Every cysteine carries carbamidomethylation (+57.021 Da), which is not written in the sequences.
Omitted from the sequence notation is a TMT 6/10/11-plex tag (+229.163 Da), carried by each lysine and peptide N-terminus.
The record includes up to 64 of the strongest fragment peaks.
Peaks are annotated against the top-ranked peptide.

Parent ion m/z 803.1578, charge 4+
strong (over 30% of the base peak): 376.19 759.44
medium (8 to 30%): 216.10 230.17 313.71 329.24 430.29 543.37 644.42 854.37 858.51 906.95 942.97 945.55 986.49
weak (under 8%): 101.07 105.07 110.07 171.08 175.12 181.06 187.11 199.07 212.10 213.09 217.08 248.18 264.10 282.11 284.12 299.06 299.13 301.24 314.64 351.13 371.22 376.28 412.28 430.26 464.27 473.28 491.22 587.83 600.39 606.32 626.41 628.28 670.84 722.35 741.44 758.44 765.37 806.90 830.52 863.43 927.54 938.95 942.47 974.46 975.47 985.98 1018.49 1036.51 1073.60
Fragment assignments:
175.12	y1
376.19	y4
491.22	y5
628.28	y6
314.64	y6^2
854.37	y8
606.32	y9^2
670.84	y10^2
1018.49	y16^2
329.24	b1
430.29	b2
543.37	b3
644.42	b4
759.44	b5
858.51	b6
945.55	b7
1073.60	b8
986.49	y16-CH4SO^2
412.28	b2-H2O
626.41	b4-H2O
741.44	b5-H2O
927.54	b7-H2O
301.24	a1
830.52	a6
187.11	internal VS
199.07	internal TD-H2O
216.10	internal SQ
217.08	internal TD
101.07	Q immonium
110.07	H immonium
230.17	whole tag
First choice: VTLTDVSQTSASLM[Oxidation]W[Trp->Kynurenin]EKPEHDGGSR
Confidence in the match: moderate
Measured neutral mass: 3208.602 Da

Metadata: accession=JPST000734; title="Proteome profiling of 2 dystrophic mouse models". The sample was prepared from Mus musculus. Recorded for this sample: strain: C57BL/6 background; material: tibialis anterior muscle; health: mixed: healthy and Duchenne muscular dystrophy models; multiplexed genotypes: wild type, mdx, mdx52 (3 mice each); fraction: IEF fraction 66. The peptides result from digestion with trypsin. Note that the data were acquired on Q Exactive with HCD fragmentation.